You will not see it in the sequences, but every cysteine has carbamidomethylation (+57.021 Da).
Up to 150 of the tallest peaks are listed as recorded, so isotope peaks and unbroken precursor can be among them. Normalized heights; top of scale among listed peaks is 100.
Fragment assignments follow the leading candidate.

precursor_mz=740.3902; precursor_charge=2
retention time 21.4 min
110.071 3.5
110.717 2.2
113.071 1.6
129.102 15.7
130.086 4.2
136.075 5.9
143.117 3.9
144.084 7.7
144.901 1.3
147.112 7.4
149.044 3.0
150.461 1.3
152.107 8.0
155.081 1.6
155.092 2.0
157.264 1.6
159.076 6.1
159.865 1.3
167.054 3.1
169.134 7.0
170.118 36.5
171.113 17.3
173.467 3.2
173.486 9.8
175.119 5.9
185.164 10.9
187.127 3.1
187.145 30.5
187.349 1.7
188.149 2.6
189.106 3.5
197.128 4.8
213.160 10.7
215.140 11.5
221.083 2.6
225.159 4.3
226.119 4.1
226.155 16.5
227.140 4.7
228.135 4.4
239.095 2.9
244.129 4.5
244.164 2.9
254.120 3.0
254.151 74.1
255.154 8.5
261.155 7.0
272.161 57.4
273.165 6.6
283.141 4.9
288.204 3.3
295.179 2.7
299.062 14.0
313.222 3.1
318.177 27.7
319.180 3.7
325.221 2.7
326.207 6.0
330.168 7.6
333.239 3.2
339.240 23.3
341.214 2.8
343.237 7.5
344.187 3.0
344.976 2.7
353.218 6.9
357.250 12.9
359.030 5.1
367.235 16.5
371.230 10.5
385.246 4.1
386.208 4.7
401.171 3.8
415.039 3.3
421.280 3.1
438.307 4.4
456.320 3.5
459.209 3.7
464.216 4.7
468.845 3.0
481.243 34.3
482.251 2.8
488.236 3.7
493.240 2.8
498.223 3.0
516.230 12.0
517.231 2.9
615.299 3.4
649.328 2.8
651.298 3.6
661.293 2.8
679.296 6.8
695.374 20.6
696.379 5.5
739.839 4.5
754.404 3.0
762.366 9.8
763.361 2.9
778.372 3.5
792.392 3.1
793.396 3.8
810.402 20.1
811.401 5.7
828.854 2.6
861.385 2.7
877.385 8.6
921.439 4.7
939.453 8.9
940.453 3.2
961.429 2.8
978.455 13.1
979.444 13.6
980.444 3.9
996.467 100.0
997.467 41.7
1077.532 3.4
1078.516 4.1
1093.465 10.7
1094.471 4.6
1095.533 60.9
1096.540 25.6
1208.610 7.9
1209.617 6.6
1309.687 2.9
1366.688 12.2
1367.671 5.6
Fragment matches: y1-H2O = 129.102 | y1-NH3 = 130.086 | Y immonium = 136.075 | a2 = 143.117 | y1 = 147.112 | internal-GT = 159.076 | b2 = 171.113 | internal-LV-CO = 185.164 | internal-TL-CO = 187.145 | internal-TL-CO iso1 = 188.149 | internal-TL-H2O = 197.128 | internal-LV = 213.160 | internal-TL = 215.140 | y2-NH3 = 244.129 | a3 = 244.164 | b3-H2O = 254.151 | b3-H2O iso1 = 255.154 | y2 = 261.155 | b3 = 272.161 | b3 iso1 = 273.165 | y3 = 318.177 | y3 iso1 = 319.180 | internal-DK[+86.0368] = 330.168 | a4 = 357.250 | b4-H2O = 367.235 | internal-GTLV = 371.230 | b4 = 385.246 | internal-VGED = 401.171 | internal-EDK[+86.0368] = 459.209 | y4-NH3 = 464.216 | y4 = 481.243 | y4 iso1 = 482.251 | internal-GEDK[+86.0368] = 516.230 | internal-GEDK[+86.0368] iso1 = 517.231 | y5 = 695.374 | y5 iso1 = 696.379 | y6-H2O = 792.392 | y6 = 810.402 | y6 iso1 = 811.401 | y7-H2O = 921.439 | y7 = 939.453 | y7 iso1 = 940.453 | y8-H2O = 978.455 | y8-NH3 = 979.444 | y8-NH3 iso1 = 980.444 | y8 = 996.467 | y8 iso1 = 997.467 | y9-H2O = 1077.532 | y9-NH3 = 1078.516 | y9 = 1095.533 | y9 iso1 = 1096.540 | y10 = 1208.610 | y10 iso1 = 1209.617 | y12 = 1366.688
Assignment: IGTLVGEDK[+86.0368]YGNK
Confidence in the match: high
Alternatives: -
PTMs: hydroxyisobutyrylation on K9; Calculated monoisotopic mass: 1478.7617 Da; Precursor mass error: +2.8 ppm; Backbone bonds with an ion: 12 of 12; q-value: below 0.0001; Neutral mass: 1478.766 Da; Order not fixed by the main ion series: none

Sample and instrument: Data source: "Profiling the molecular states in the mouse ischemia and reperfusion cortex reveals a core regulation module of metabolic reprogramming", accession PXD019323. The sample under study is from Mus musculus. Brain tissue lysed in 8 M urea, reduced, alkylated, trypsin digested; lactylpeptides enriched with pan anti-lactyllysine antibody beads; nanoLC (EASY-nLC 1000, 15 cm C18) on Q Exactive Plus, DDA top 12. For digestion, trypsin was used. Recorded with HCD fragmentation (instrument: Q Exactive Plus).